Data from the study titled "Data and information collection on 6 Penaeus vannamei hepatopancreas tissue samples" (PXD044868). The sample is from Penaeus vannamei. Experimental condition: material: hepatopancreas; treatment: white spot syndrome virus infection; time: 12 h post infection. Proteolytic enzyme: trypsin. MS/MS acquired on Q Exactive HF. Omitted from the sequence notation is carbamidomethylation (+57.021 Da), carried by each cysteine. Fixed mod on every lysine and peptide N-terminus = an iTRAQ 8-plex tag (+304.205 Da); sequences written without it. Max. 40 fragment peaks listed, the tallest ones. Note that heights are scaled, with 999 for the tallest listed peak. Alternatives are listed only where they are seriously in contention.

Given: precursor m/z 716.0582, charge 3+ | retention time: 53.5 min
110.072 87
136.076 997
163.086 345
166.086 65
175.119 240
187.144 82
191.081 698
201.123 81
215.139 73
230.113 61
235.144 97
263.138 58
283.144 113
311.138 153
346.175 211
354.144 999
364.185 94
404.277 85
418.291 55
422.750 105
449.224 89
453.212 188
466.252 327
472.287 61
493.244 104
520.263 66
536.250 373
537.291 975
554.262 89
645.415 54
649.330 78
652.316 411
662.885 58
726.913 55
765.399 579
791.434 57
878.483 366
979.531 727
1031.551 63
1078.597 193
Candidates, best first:
1. VVGFHVLGPNAGEITQGF (prob. 0.75)
Observed mass: 2145.153 Da
Peak assignments:
- immonium H, 110.072
- y(1), 166.086
- b(1), 404.277
- b(5)++, 422.750
- b(6)++, 472.287
- b(10)++, 662.885
- b(12)++, 726.913
- b(13)++, 791.434